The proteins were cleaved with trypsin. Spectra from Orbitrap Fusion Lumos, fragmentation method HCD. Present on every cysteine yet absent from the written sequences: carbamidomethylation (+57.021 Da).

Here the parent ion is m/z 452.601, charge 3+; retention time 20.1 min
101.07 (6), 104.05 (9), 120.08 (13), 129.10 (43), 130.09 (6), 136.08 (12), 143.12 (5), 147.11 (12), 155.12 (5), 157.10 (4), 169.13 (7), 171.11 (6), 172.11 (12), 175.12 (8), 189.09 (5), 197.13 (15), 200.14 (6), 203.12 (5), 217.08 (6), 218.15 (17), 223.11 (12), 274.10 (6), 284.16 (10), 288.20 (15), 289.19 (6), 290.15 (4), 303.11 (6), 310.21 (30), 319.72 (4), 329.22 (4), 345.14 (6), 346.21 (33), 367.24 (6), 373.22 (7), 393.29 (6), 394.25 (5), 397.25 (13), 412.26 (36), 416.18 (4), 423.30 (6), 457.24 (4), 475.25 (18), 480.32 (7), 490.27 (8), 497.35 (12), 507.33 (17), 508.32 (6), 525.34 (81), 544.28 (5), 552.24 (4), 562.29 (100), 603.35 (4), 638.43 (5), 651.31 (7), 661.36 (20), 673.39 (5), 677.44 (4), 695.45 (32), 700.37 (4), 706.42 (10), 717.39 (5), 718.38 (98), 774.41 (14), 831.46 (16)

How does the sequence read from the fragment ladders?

Since the precursor at m/z 452.601 has charge 3+, its neutral mass is 1354.781 Da.

y ions read from the C-terminal end; the starting point is water plus a proton (19.018):
y1 147.11: +128.09 = K
y2 218.15: +71.04 = A
y3 289.19: +71.04 = A
y4 346.21: +57.02 = G
y5 475.25: +129.04 = E
y6 562.29: +87.04 = S
y7 661.36: +99.07 = V
y8 718.38: +57.02 = G
y9 831.46: +113.08 = L/I
From the final y ion to the whole peptide (MH+): 524.33 = an unassigned stretch

b ladder, starting at 1.007 for a proton, read from the N-terminus:
b? 412.26: +411.25 = an unassigned stretch
b? 525.34: +113.08 = L/I
b? 638.43: +113.09 = L/I
b? 695.45: +57.02 = G

Combined: (411.25 Da)LLGVSEGAAK. These steps give only the mass of each gap. L is written for L/I.

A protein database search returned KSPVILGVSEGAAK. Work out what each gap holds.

KSPV accounts for the 411.25 gap (calc. 411.248).
Total: 1354.782 Da calculated, 1354.781 Da from the precursor.

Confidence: 99%
Peak annotations: 147.11 y1, 218.15 y2, 289.19 y3, 346.21 y4, 475.25 y5, 562.29 y6, 661.36 y7, 718.38 y8, 831.46 y9, 157.10 b3^2, 412.26 b4, 525.34 b5, 638.43 b6, 319.72 b6^2, 695.45 b7, 129.10 y1-18, 130.09 y1-17, 200.14 y2-18, 457.24 y5-18, 544.28 y6-18, 700.37 y8-18, 394.25 b4-18, 507.33 b5-18, 508.32 b5-17, 677.44 b7-18, 497.35 a5, 143.12 int. LG-28, 169.13 int. PV-28, 171.11 int. LG, 189.09 int. SE-28, 197.13 int. PV, 217.08 int. SE, 274.10 int. SEG, 284.16 int. SPV, 310.21 int. PVI, 345.14 int. SEGA, 397.25 int. SPVI, 423.30 int. PVIL, 480.32 int. PVILG
Likely also present: MGNLSDIR, charge 2, m/z 453.23; its peaks: 175.12 y1, 288.20 y2, 303.11 b3, 490.27 y4, 603.35 y5, 717.39 y6, 774.41 y7